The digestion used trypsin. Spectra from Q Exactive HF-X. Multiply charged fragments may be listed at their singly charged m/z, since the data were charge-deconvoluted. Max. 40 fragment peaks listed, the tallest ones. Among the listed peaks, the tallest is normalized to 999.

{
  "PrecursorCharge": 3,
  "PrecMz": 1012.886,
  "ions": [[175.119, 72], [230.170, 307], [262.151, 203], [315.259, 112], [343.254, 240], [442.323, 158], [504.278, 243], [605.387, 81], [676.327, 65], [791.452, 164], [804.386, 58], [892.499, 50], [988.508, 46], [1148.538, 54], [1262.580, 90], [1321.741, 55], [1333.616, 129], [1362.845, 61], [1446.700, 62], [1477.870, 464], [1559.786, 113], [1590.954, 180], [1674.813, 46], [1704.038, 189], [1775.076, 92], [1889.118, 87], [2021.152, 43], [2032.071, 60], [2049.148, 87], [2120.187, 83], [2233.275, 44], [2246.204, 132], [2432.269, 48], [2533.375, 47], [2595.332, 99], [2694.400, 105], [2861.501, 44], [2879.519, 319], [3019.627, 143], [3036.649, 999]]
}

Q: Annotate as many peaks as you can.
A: 175.119 -> y1, 262.151 -> y2, 504.278 -> y4, 676.327 -> y6, 804.386 -> y7, 988.508 -> y9, 1148.538 -> y10, 1262.580 -> y11, 1333.616 -> y12, 1446.700 -> y13, 1559.786 -> y14, 1674.813 -> y15, 2032.071 -> y16, 2246.204 -> y18, 2432.269 -> y20, 2595.332 -> y21, 2694.400 -> y22, 343.254 -> b1, 442.323 -> b2, 605.387 -> b3, 791.452 -> b5, 892.499 -> b6, 1362.845 -> b8, 1477.870 -> b9, 1590.954 -> b10, 1704.038 -> b11, 1775.076 -> b12, 1889.118 -> b13, 2049.148 -> b14, 2120.187 -> b15, 2233.275 -> b16, 2533.375 -> b19, 315.259 -> a1, 2021.152 -> a14, 3036.649 -> parent, 230.170 -> whole tag

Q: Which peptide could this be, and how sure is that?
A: [TMT6plex]-LVYADTIK[TMT6plex]DLLANC[Carbamidomethyl]AIQGDLESR (confidence 99%)

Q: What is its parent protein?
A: Acyl-coenzyme A thioesterase 11 (ACOT11, Q8WXI4), residues 185 to 207.